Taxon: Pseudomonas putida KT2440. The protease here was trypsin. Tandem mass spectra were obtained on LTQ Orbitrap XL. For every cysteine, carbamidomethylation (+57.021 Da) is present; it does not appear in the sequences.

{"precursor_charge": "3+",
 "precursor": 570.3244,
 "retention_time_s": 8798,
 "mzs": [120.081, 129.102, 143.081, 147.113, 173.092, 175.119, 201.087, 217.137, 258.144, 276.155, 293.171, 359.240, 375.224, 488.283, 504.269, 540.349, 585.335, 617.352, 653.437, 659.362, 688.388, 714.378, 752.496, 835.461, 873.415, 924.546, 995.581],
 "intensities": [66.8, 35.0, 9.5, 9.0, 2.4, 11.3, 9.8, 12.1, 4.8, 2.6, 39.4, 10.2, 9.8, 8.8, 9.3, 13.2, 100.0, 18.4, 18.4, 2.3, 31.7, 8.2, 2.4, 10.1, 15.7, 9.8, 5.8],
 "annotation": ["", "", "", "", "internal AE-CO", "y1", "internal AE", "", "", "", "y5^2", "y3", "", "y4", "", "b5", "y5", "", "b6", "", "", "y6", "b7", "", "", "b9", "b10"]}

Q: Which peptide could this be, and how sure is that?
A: KGLQLLVDGAEPEAIR
Estimated probability: 99%
Further peaks fit a co-eluting peptide: AALKEACEFALEVEK (3+), giving b2 143.081, y1 147.113, y2 276.155, y3 375.224, y4 504.269, y5 617.352, y6 688.388, y7 835.461, b8 873.415